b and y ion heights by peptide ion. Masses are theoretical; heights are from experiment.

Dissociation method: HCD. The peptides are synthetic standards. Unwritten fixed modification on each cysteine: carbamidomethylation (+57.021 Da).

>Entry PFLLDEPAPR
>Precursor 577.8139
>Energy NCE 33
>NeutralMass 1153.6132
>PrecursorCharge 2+
#	MZ	I	Annotation
1	175.119	40	y1
2	245.128	999	b2
3	272.172	54	y2
4	285.156	10	y5^2
5	343.209	18	y3
6	358.213	452	b3
7	440.262	556	y4
8	471.297	40	b4
9	529.287	11	y9^2
10	569.304	548	y5
11	586.324	78	b5
12	684.331	541	y6
13	715.366	18	b6
14	797.415	615	y7
15	910.499	833	y8
16	1057.568	315	y9
//

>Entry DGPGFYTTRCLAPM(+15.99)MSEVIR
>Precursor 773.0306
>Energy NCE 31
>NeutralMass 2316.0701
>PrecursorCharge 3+
#	MZ	I	Annotation
1	175.119	536	y1
2	288.203	70	y2
3	327.130	128	b4
4	474.198	133	b5
5	489.741	999	y8^2
6	578.248	69	b10^2
7	603.346	83	y5
8	634.790	78	b11^2
9	734.387	398	y6
10	790.391	197	y13^2
11	840.915	403	y14^2
12	881.422	263	y7
13	922.447	724	y15^2
14	978.475	826	y8
15	995.981	314	y16^2
16	1024.492	312	y17^2
17	1049.512	112	y9
18	1339.610	268	b12
//

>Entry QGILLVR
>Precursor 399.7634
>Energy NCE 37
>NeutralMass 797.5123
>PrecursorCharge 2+
#	MZ	I	Annotation
1	175.119	999	y1
2	186.087	123	b2
3	250.681	10	y4^2
4	274.187	542	y2
5	299.171	44	b3
6	387.271	974	y3
7	500.355	996	y4
8	613.440	292	y5
9	670.461	280	y6
//

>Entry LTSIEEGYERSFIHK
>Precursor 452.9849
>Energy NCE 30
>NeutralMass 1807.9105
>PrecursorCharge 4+
#	MZ	I	Annotation
1	147.113	352	y1
2	215.139	359	b2
3	302.171	111	b3
4	360.526	48	y8^3
5	379.533	20	y9^3
6	394.232	73	y6^2
7	415.255	83	b4
8	458.754	300	y7^2
9	540.285	259	y8^2
10	544.298	137	b5
11	568.796	999	y9^2
12	631.356	25	y5
13	633.304	633	b11^2
14	633.317	633	y10^2
15	673.340	16	b6
16	697.839	529	y11^2
17	754.381	165	y12^2
18	797.897	61	y13^2
//